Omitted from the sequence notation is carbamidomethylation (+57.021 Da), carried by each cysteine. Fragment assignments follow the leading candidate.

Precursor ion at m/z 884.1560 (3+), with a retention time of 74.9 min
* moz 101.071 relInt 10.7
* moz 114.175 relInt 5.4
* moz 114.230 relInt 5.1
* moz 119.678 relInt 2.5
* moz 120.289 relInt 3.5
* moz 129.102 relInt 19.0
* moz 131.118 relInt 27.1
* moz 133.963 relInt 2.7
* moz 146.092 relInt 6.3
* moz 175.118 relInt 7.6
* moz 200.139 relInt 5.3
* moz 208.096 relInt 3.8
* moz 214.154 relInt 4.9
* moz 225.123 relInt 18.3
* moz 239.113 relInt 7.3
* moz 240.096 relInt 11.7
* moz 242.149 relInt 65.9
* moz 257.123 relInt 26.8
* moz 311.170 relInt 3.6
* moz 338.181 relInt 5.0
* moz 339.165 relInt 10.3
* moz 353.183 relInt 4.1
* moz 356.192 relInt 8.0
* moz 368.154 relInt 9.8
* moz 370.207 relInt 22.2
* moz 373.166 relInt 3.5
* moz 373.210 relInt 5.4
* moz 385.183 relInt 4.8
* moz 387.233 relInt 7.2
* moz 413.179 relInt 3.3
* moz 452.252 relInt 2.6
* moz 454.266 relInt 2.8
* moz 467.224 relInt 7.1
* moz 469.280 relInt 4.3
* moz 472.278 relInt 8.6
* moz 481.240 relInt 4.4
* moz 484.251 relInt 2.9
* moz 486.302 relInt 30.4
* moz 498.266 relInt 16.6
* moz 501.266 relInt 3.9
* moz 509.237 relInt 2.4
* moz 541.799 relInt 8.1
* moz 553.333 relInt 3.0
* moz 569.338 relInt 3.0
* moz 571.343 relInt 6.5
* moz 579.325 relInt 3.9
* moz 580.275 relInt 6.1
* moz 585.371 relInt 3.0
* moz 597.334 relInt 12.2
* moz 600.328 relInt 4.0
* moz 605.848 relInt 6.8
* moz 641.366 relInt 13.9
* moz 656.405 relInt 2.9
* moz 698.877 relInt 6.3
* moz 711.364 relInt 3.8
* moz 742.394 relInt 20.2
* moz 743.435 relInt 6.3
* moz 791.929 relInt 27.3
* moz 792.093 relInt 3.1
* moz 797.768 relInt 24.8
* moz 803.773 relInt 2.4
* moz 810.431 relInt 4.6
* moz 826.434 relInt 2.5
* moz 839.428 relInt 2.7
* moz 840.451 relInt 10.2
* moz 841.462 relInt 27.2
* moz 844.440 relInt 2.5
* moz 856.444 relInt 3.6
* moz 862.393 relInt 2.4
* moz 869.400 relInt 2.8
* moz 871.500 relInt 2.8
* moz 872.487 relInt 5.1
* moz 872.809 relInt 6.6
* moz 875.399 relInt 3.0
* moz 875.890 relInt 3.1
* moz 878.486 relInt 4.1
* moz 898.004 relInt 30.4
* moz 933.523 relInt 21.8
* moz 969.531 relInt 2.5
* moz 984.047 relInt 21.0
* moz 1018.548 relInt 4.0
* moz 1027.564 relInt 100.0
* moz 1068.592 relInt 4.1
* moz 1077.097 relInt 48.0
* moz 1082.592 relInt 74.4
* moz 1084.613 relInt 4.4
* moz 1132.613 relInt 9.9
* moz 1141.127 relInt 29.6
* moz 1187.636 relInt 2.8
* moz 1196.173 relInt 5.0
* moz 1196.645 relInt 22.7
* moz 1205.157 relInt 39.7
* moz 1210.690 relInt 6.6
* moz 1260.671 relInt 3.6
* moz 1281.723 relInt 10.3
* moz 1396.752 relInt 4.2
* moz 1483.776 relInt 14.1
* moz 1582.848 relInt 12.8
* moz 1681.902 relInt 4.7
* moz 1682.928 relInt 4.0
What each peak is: 175.118 (y1); 486.302 (y4); 585.371 (y5); 656.405 (y6); 743.435 (y7); 871.500 (y9); 1082.592 (y11); 541.799 (y11²⁺); 1210.690 (y12); 605.848 (y12²⁺); 1281.723 (y13); 641.366 (y13²⁺); 1396.752 (y14); 698.877 (y14²⁺); 1483.776 (y15); 742.394 (y15²⁺); 1582.848 (y16); 791.929 (y16²⁺); 841.462 (y17²⁺); 898.004 (y18²⁺); 933.523 (y19²⁺); 984.047 (y20²⁺); 1027.564 (y21²⁺); 1077.097 (y22²⁺); 1141.127 (y23²⁺); 1205.157 (y24²⁺); 803.773 (y24³⁺); 242.149 (b2); 370.207 (b3); 498.266 (b4); 597.334 (b5); 856.444 (b8); 969.531 (b9); 1068.592 (b10); 469.280 (y4-NH3); 1018.548 (y21-H2O²⁺); 1132.613 (y23-NH3²⁺); 1196.645 (y24-NH3²⁺); 1260.671 (y25-NH3²⁺); 225.123 (b2-NH3); 353.183 (b3-NH3); 481.240 (b4-NH3); 579.325 (b5-H2O); 839.428 (b8-NH3); 214.154 (a2); 569.338 (a5); 878.486 (precursor-NH3³⁺); 200.139 (int. AK); 257.123 (int. QQ); 356.192 (int. QQV); 373.210 (int. STAL); 385.183 (int. QQQ); 484.251 (int. QQQV); 101.071 (imm. Q)
Peptide: LQQQVSTALVVSDAKPNGASAVPLTR - 0.99
Calculated monoisotopic mass: 2649.4450 Da
Explained intensity: 75%
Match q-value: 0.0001
Organism: Marchantia polymorpha

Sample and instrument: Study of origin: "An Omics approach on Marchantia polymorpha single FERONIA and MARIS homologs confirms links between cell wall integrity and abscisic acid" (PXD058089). In terms of species, the sample is from Marchantia polymorpha. Experimental condition: run type: fraction series; material: thallus with rhizoids; pooled conditions: Tak-1, Tak-2, Mpfer-1, Mpmri-1; extract: strong cation exchange fractionation; fraction: SCX fraction 7. The digesting enzyme was trypsin. Spectra from Q Exactive Plus, fragmentation method HCD.